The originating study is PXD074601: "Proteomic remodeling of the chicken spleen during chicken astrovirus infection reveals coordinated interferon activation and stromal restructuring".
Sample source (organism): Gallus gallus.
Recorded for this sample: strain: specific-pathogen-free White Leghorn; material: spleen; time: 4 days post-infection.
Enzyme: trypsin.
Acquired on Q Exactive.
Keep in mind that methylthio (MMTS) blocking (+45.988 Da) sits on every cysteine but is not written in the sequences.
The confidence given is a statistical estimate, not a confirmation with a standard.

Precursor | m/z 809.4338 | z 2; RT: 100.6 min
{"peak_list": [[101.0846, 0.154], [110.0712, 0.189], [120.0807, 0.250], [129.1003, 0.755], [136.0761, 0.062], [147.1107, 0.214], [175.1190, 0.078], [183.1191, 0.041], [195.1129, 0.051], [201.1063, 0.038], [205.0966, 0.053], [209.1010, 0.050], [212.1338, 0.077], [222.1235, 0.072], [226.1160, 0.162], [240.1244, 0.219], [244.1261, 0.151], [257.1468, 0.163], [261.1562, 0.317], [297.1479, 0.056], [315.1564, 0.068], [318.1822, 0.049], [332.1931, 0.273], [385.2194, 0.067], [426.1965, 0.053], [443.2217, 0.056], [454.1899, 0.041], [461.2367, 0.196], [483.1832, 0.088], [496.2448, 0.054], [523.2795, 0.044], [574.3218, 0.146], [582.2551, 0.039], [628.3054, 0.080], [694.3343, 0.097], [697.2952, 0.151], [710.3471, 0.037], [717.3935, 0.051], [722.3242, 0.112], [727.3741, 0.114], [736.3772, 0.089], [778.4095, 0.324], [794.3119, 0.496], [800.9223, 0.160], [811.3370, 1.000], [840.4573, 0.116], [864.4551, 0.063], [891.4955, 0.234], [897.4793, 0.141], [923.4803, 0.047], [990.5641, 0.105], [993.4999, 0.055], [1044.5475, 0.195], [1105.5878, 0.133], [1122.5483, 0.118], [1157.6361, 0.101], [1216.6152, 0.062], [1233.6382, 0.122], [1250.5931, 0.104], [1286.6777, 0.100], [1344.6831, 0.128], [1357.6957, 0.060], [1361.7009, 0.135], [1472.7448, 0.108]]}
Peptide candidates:
* KQQQDVLGFLEANK - 0.99
Modifications: none
Explained intensity: 46%
Bonds covered: 12 of 13
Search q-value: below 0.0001
Fragment ions:
mz,ion
778.4095,y7
261.1562,y2
332.1931,y3
120.0807,imm. F
891.4955,y8
147.1107,y1
461.2367,y4
1044.5475,b9
800.9223,prec-NH3 2+
244.1261,y2-NH3
574.3218,y5
897.4793,b8
1361.7009,y12
1105.5878,y10
1344.6831,y12-NH3
1233.6382,y11
840.4573,b7
727.3741,b6
1472.7448,y13-NH3
990.5641,y9
1157.6361,b10
1286.6777,b11
736.3772,b13 2+
628.3054,b5
385.2194,b3
1216.6152,y11-NH3
443.2217,y4-H2O
205.0966,int. GF
318.1822,int. LGF
710.3471,b6-NH3